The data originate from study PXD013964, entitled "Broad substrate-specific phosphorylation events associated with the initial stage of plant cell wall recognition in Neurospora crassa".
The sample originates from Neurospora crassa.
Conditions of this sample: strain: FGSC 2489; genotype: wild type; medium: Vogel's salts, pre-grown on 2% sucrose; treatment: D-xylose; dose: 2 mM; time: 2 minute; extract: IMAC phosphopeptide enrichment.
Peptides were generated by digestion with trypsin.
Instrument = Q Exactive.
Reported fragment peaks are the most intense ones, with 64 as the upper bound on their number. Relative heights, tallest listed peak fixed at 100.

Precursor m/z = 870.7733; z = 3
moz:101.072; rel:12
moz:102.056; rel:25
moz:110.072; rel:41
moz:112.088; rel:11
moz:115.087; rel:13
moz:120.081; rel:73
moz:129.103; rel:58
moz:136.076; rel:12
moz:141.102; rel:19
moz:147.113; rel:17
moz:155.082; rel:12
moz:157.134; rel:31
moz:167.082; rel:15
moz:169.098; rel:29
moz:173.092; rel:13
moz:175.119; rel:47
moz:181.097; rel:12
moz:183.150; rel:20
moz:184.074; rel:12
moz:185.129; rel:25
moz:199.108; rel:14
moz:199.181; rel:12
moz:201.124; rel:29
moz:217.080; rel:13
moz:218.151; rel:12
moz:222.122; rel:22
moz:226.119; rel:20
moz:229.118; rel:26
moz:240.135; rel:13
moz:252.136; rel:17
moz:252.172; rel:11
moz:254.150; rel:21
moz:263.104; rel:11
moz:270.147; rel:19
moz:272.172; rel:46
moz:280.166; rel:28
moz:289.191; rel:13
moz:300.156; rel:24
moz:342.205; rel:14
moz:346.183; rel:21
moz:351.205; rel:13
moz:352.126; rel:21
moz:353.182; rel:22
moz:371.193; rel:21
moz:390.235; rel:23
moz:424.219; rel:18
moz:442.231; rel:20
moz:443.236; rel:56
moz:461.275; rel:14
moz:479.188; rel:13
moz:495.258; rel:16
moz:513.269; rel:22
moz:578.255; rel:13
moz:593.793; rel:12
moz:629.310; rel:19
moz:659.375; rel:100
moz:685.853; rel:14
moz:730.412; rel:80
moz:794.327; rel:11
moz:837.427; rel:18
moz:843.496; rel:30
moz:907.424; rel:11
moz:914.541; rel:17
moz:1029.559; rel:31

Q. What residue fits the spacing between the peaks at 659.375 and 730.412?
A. The gap amounts to 71.037; the matching residue is alanine (A) at residue mass 71.037.

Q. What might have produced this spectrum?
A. ALS(+79.97)PLPEHDVSELLDAIAPTATAAK (very likely)

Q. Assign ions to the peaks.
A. 659.375 = y7, 730.412 = y8, 129.103 = y1-18, 110.072 = imm H, 1029.559 = y11, 157.134 = a2, 843.496 = y9, 201.124 = y2-17, 102.056 = imm E, 185.129 = b2, 300.156 = internal LDA, 390.235 = y4, 513.269 = internal PTATAA, 254.150 = b3-98, 352.126 = b3, 371.193 = internal DAIA, 442.231 = internal PTATA, 270.147 = internal APT, 629.310 = b12-98(2+), 252.136 = internal APT-18, 914.541 = y10, 147.113 = y1, 342.205 = internal LLD, 461.275 = y5, 685.853 = b13-98(2+), 479.188 = internal PEHD, 578.255 = internal PEHDV, 289.191 = y3, 351.205 = b4-98, 218.151 = y2